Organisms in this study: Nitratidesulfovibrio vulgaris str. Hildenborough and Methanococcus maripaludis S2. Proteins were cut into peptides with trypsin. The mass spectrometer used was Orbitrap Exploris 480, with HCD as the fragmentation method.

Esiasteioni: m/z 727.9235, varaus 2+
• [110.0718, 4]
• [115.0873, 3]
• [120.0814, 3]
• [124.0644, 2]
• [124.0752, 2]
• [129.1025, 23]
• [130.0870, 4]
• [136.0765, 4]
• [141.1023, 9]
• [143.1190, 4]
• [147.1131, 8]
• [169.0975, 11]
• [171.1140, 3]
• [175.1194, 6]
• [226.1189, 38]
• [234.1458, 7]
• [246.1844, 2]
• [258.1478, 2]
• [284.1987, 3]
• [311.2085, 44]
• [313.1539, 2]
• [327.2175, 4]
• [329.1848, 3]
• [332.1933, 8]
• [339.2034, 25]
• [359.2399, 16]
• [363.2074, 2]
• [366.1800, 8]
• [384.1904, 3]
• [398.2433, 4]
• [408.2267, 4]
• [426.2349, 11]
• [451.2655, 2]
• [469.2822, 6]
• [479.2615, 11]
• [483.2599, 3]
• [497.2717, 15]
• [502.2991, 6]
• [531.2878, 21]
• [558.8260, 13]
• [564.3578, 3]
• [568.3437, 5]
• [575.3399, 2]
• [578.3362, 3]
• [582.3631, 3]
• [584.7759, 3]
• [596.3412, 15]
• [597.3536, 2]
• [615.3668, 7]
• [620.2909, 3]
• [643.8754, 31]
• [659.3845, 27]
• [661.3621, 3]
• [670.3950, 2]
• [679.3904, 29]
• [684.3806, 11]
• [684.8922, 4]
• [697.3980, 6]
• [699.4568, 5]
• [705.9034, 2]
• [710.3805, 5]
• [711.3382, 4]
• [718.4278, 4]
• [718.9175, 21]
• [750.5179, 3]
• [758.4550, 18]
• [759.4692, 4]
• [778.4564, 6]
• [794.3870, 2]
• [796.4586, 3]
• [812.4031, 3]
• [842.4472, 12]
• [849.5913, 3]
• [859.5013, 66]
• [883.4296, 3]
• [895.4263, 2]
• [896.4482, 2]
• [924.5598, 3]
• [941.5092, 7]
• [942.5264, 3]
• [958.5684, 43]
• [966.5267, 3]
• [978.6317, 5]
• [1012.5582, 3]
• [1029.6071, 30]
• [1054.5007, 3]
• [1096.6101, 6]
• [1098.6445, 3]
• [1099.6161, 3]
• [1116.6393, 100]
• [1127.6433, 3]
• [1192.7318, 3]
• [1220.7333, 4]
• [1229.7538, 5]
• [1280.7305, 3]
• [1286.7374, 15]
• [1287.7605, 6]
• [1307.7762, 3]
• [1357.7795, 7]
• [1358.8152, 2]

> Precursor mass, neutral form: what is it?
That works out to 1453.832 Da: (m/z − 1.00728) × 2.

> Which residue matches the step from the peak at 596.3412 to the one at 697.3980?
A difference of 101.0568 is observed; it matches threonine (T), residue mass 101.0477.

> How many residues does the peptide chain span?
Its length is 15 residues.

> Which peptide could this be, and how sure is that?
PAGISAVTVKGDIAR
Confidence: 0.99

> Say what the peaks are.
175.1194: y1+
359.2399: y3+
531.2878: y5+
659.3845: y6+
758.4550: y7+
859.5013: y8+
958.5684: y9+
1029.6071: y10+
1116.6393: y11+
558.8260: y11++
615.3668: y12++
1286.7374: y13+
643.8754: y13++
1357.7795: y14+
679.3904: y14++
169.0975: b2+
226.1189: b3+
339.2034: b4+
426.2349: b5+
497.2717: b6+
596.3412: b7+
697.3980: b8+
796.4586: b9+
924.5598: b10+
1096.6101: b12+
1280.7305: b14+
1099.6161: y11-NH3+
670.3950: y14-H2O++
408.2267: b5-H2O+
479.2615: b6-H2O+
578.3362: b7-H2O+
778.4564: b9-H2O+
141.1023: a2+
311.2085: a4+
398.2433: a5+
568.3437: a7+
718.9175: p-H2O++
143.1190: GI-CO internal
171.1140: GI internal
258.1478: GIS internal
329.1848: AGIS internal